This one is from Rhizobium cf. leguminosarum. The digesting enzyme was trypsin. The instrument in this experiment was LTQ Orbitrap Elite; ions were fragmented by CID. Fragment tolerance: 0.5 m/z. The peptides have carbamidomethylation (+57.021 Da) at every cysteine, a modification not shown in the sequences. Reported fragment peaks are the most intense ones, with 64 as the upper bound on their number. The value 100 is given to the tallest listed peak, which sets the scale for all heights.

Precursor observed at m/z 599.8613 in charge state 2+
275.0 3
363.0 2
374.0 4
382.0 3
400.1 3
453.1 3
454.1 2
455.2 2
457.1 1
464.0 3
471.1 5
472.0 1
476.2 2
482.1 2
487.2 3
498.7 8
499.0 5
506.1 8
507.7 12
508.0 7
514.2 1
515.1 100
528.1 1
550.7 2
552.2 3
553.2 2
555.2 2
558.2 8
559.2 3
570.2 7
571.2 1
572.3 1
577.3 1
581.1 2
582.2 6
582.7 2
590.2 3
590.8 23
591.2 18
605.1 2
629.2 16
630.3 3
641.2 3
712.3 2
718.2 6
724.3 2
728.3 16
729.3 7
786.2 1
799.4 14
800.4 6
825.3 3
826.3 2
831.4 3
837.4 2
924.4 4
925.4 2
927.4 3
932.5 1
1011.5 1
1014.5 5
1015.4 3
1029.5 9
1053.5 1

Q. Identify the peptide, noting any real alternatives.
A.
1) LASQAVAALVGAK [99%]

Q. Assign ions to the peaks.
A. y3+ +GAK (275.0), y4+ +V (374.0), y5+ +L (487.2), y6+ +A (558.2), y7+ +A (629.2), y8+ +V (728.3), y9+ +A (799.4), y10+ +Q (927.4), y11+ +S (1014.5), y11++ (507.7), b4+ (400.1), b5+ +A (471.1), b6+ +V (570.2), b7+ +A (641.2), b9+ +AL (825.3), b10+ +V (924.4), y11-H2O++ (498.7), b4-H2O+ (382.0), b5-H2O+ (453.1), b6-H2O+ (552.2), parent-H2O++ (590.8), b5+ M+1 (472.0), y6+ M+1 (559.2), b6+ M+1 (571.2), y7+ M+1 (630.3), y8+ M+1 (729.3), y9+ M+1 (800.4), b9+ M+1 (826.3), b10+ M+1 (925.4), y11+ M+1 (1015.4)

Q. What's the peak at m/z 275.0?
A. Peak m/z 275.0 -> y3+: the last 3 residues (GAK), charge 1+.

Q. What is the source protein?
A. Glutamate--tRNA ligase (gltX, A0A179BG27, Rhizobium leguminosarum), residues 476 to 488.

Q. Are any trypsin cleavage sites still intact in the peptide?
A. None present.